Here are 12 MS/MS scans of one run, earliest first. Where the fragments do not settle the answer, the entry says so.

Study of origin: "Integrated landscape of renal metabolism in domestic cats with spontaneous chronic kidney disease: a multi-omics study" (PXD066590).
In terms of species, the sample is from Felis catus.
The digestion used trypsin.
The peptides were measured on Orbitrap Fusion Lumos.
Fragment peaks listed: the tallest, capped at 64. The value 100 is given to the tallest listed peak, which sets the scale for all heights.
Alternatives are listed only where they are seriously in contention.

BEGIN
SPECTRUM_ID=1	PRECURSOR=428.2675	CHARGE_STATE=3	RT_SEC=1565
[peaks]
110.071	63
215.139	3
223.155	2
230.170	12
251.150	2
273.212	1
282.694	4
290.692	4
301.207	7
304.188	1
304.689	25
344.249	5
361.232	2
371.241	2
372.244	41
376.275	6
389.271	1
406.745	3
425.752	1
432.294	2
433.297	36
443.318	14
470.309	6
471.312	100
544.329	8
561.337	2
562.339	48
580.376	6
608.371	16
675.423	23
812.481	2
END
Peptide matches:
1) [+229.1629]-LYTLEGK[+229.1629] isolated at M+1 | 98%
Modifications: a TMT 6/10/11-plex tag on the N-terminus and a TMT 6/10/11-plex tag on K7 | Intensity explained: 30%
Labelled peaks:
intact tag 230.170
y1+ 376.275
y2+ 433.297
y3-H2O+ 544.329
y3+ 562.339
y4+ 675.423

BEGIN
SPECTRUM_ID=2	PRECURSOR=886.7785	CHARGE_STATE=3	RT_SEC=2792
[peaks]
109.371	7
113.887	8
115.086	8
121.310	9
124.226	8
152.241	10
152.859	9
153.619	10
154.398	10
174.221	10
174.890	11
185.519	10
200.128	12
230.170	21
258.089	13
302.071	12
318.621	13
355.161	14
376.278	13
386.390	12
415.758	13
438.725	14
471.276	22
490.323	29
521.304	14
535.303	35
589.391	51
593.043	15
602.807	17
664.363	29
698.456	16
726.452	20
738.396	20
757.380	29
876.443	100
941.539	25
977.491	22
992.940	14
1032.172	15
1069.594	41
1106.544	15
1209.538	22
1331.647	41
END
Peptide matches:
1) [+229.1629]-FLVHSQQPC[+57.0215]PQETPDC[+57.0215]QK[+229.1629] isolated at M+1 | 99%
Modifications: a TMT 6/10/11-plex tag on the N-terminus, carbamidomethylation on C9, carbamidomethylation on C16 and a TMT 6/10/11-plex tag on K18 | Intensity explained: 62%
Labelled peaks:
intact tag 230.170
int(PC[+57.0215]) 258.089
int(PQE) 355.161
y1+ 376.278
y5++ 438.725
b6++ 471.276
b2+ 490.323
b7++ 535.303
b3+ 589.391
y3+ 664.363
a4+ 698.456
b4+ 726.452
y5+ 876.443
b6+ 941.539
y6+ 977.491
b7+ 1069.594
y7+ 1106.544
y9+ 1331.647

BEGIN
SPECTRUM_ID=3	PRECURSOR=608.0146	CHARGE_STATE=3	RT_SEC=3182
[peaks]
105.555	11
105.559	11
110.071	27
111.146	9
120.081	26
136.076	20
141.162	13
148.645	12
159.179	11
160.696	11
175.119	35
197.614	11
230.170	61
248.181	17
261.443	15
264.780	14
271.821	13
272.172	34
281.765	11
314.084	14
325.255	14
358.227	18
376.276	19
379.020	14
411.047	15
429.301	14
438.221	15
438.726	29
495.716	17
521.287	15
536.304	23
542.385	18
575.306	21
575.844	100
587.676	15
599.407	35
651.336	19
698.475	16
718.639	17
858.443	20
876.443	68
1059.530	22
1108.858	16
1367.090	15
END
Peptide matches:
1) K[+229.1629]AIGVTFPQDK[+229.1629]C[+57.0215] | 95%
Modifications: a TMT 6/10/11-plex tag on K1, a TMT 6/10/11-plex tag on K11 and carbamidomethylation on C12 | Intensity explained: 33%
Labelled peaks:
imm F 120.081
intact tag 230.170
b2+ 429.301
y5++ 438.726
y2+ 536.304
b3+ 542.385
b4+ 599.407
y3+ 651.336
b5+ 698.475
y5+ 876.443

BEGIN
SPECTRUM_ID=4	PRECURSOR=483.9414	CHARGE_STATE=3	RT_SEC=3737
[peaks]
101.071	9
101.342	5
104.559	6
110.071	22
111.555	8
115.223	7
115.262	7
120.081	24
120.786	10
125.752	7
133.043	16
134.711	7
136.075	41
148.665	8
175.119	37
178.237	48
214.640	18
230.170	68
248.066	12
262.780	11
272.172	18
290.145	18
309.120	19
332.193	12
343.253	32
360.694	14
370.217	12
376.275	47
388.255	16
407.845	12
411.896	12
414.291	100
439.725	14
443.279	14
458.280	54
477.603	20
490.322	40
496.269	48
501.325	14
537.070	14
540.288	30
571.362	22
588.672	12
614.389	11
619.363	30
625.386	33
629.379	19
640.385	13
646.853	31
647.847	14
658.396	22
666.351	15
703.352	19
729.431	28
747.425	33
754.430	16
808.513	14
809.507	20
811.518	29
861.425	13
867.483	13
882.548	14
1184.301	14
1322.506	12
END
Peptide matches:
1) [+229.1629]-LDLSAYERPR isolated at M+1 | 99%
Modifications: a TMT 6/10/11-plex tag on the N-terminus | Intensity explained: 37%
Labelled peaks:
imm Y 136.075
y1+ 175.119
y3++ 214.640
intact tag 230.170
y2+ 272.172
b1+ 343.253
y5++ 360.694
y7++ 439.725
b2+ 458.280
prec-H2O+++ 477.603
y8++ 496.269
y4-NH3+ 540.288
b3+ 571.362
b4-H2O+ 640.385
b4+ 658.396
y5-NH3+ 703.352
b5+ 729.431
y7-NH3+ 861.425

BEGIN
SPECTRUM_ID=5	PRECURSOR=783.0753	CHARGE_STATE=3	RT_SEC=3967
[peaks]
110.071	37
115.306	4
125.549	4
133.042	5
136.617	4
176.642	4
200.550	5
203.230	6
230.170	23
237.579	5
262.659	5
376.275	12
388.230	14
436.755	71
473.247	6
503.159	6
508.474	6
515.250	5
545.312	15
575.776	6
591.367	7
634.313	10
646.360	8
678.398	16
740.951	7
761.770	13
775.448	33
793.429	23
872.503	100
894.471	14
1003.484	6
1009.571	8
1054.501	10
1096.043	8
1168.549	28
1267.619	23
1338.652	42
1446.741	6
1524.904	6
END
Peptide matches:
1) [+229.1629]-LSDTFTC[+57.0215]NVAHPPSNTK[+229.1629] | 99%
Modifications: a TMT 6/10/11-plex tag on the N-terminus, carbamidomethylation on C7 and a TMT 6/10/11-plex tag on K17 | Intensity explained: 80%
Labelled peaks:
imm H 110.071
imm C(cam) 133.042
intact tag 230.170
y1+ 376.275
y5++ 388.230
y6++ 436.755
b3+ 545.312
y3+ 591.367
b4+ 646.360
y4+ 678.398
y5+ 775.448
b5+ 793.429
y6+ 872.503
b6+ 894.471
y7+ 1009.571
b7+ 1054.501
b8+ 1168.549
b9+ 1267.619
b10+ 1338.652

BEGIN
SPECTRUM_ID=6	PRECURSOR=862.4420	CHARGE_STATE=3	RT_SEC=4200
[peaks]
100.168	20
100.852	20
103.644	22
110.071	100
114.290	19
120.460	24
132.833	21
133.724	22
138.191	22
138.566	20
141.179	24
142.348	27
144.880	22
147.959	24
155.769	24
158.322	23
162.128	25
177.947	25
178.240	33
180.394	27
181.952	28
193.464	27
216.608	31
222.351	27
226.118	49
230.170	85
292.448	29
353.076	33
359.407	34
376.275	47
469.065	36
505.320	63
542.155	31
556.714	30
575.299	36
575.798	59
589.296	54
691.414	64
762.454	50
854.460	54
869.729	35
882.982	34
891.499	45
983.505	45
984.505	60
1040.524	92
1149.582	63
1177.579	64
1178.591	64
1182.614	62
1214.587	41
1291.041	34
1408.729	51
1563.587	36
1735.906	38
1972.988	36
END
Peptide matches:
1) [+229.1629]-LAYGGYEGHPQGYAEASVEK[+229.1629] isolated at M+1 | 99%
Modifications: a TMT 6/10/11-plex tag on the N-terminus and a TMT 6/10/11-plex tag on K20 | Intensity explained: 46%
Labelled peaks:
imm H 110.071
intact tag 230.170
y1+ 376.275
y2+ 505.320
b9++ 589.296
y4+ 691.414
y5+ 762.454
b6+ 854.460
y6+ 891.499
b7+ 983.505
b7+ isotope 984.505
b8+ 1040.524
a9+ 1149.582
b9+ 1177.579
b9+ isotope 1178.591
y9+ 1182.614

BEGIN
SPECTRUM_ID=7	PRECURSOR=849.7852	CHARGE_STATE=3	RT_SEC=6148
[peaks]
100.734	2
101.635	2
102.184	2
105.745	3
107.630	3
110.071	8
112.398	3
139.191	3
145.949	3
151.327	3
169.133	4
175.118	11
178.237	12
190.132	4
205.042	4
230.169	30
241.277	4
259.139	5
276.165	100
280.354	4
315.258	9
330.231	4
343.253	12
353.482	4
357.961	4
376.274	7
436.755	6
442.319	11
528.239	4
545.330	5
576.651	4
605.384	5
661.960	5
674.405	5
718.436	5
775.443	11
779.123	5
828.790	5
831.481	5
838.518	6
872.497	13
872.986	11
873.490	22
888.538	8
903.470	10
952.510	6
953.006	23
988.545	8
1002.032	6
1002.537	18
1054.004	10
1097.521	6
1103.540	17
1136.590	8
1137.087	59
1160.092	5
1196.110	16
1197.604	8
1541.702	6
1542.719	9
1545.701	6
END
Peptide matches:
1) [+229.1629]-IVYSPVAGTRPSESMVVPGN[+0.9840]TR | 40%
2) something else | 60%
Labelled peaks:
y1+ 175.118
intact tag 230.169
y2-NH3+ 259.139
y2+ 276.165
a1+ 315.258
b1+ 343.253
b2+ 442.319
y5-NH3+ 528.239
b3+ 605.384
b4-H2O+ 674.405
b6+ 888.538
b16++ 952.510
b17++ 1002.032
b20++ 1136.590

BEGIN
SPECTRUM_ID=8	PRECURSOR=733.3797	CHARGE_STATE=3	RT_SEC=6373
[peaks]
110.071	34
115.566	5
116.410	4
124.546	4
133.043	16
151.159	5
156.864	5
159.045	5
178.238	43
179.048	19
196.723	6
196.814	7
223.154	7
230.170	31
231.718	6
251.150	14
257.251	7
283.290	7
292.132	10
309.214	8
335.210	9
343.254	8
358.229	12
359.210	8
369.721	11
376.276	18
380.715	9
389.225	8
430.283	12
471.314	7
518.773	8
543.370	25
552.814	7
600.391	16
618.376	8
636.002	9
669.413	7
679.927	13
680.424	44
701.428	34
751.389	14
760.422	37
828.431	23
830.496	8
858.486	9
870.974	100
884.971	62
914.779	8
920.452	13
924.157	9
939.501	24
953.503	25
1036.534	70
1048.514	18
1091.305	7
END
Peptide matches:
1) [+229.1629]-SLLGC[+57.0215]C[+57.0215]QLPSRPGIHLC[+57.0215] isolated at M+1 | 98%
Modifications: a TMT 6/10/11-plex tag on the N-terminus, carbamidomethylation on C5, carbamidomethylation on C6 and carbamidomethylation on C17 | Intensity explained: 48%
Labelled peaks:
imm H 110.071
imm C(cam) 133.043
y1+ 179.048
int(IH-CO) 223.154
intact tag 230.170
int(IH) 251.150
y2+ 292.132
b2+ 430.283
y9++ 518.773
b3+ 543.370
b4+ 600.391
b11++ 751.389
b5+ 760.422
b13++ 828.431
b14++ 884.971
b6+ 920.452
b15++ 953.503
y9+ 1036.534
b7+ 1048.514

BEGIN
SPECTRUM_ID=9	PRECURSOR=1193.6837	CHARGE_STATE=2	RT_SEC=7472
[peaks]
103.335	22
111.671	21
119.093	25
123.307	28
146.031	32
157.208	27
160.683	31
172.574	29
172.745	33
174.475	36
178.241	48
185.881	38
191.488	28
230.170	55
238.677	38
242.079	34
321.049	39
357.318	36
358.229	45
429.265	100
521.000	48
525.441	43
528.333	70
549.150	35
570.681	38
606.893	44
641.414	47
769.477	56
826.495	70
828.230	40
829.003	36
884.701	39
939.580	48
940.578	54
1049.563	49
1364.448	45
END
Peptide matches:
1) [+229.1629]-QAVLGAGLPLSTPC[+57.0215]TTVNK[+229.1629] isolated at M+1 | 85%
2) something else | 15%
Modifications: a TMT 6/10/11-plex tag on the N-terminus, carbamidomethylation on C14 and a TMT 6/10/11-plex tag on K19 | Intensity explained: 36%
Labelled peaks:
intact tag 230.170
b1+ 358.229
b2+ 429.265
b3+ 528.333
b4+ 641.414
b6+ 769.477
b7+ 826.495
b8+ 939.580
b8+ isotope 940.578

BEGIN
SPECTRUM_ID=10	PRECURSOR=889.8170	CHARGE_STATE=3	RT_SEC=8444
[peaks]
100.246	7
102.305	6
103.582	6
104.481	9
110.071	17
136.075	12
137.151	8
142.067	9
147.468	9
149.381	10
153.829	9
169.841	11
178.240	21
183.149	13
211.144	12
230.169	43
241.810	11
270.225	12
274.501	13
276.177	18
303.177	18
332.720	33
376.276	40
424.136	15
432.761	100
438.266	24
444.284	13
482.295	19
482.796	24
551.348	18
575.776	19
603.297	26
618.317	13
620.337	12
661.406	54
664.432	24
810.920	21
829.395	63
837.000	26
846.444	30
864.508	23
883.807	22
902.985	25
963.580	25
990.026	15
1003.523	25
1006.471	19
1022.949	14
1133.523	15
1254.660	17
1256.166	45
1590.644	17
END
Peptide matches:
1) [+229.1629]-DMAAFNDRPIIFALSNPTSK[+229.1629] isolated at M+1 | 85%
2) something else | 15%
Modifications: a TMT 6/10/11-plex tag on the N-terminus and a TMT 6/10/11-plex tag on K20 | Intensity explained: 30%
Labelled peaks:
intact tag 230.169
y1+ 376.276
b8++ 575.776
b4+ 618.317
y4+ 661.406
b12++ 810.920
y13++ 837.000
b13++ 846.444
prec-NH3+++ 883.807
b14++ 902.985
b16++ 1003.523
b8-NH3+ 1133.523

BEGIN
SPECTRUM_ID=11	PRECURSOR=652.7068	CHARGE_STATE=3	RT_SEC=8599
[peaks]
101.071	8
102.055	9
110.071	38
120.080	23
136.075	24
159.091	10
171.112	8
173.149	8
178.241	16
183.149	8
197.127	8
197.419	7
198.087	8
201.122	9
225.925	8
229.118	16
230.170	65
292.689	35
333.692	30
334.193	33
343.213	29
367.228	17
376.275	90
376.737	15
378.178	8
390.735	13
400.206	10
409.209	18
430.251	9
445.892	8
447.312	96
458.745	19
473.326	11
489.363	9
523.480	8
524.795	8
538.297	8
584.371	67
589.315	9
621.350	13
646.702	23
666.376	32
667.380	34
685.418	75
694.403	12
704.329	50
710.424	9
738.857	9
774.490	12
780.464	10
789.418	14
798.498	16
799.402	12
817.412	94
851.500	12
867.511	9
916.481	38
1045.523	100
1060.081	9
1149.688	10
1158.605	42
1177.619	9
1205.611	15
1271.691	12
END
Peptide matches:
1) [+229.1629]-DEETLVELLTHAK[+229.1629] | 99%
Modifications: a TMT 6/10/11-plex tag on the N-terminus and a TMT 6/10/11-plex tag on K13 | Intensity explained: 62%
Labelled peaks:
imm E 102.055
imm H 110.071
int(VE-CO) 201.122
int(VE) 229.118
intact tag 230.170
y3++ 292.689
y4++ 343.213
y1+ 376.275
y2+ 447.312
y3+ 584.371
prec-H2O+++ 646.702
y4+ 685.418
b4+ 704.329
a5+ 789.418
y5+ 798.498
b5-H2O+ 799.402
b5+ 817.412
b6+ 916.481
b7+ 1045.523
b8+ 1158.605
b9+ 1271.691

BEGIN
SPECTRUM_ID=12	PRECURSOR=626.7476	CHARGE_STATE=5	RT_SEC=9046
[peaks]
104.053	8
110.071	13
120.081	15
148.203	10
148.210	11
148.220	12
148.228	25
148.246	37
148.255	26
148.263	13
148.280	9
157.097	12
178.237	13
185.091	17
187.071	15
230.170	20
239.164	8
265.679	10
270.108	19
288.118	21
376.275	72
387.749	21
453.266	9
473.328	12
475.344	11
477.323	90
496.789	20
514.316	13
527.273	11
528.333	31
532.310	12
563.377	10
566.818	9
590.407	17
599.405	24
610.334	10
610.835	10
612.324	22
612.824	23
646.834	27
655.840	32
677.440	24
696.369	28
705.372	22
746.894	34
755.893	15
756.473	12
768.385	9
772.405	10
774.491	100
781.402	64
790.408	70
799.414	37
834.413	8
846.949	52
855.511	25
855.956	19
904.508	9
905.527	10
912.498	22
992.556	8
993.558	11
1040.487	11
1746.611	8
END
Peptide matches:
1) [+229.1629]-GLQVVEHAC[+57.0215]SVTSLLLGETMPSITK[+229.1629] isolated at M+1 | 99%
Modifications: a TMT 6/10/11-plex tag on the N-terminus, carbamidomethylation on C9 and a TMT 6/10/11-plex tag on K25 | Intensity explained: 69%
Labelled peaks:
imm M 104.053
imm H 110.071
int(PS-CO) 157.097
int(PS) 185.091
int(GE) 187.071
intact tag 230.170
y2++ 239.164
int(GET-H2O) 270.108
int(GET) 288.118
y1+ 376.275
y5++ 387.749
y6++ 453.266
y2+ 477.323
b7++ 496.789
b3+ 528.333
b8++ 532.310
y3+ 590.407
b9++ 612.324
b9++ isotope 612.824
b10-H2O++ 646.834
b10++ 655.840
y4+ 677.440
b11-H2O++ 696.369
b11++ 705.372
b12-H2O++ 746.894
b12++ 755.893
y5+ 774.491
b13-H2O++ 790.408
b13++ 799.414
b14-H2O++ 846.949
b6+ 855.511
b14++ 855.956
y6+ 905.527
b15++ 912.498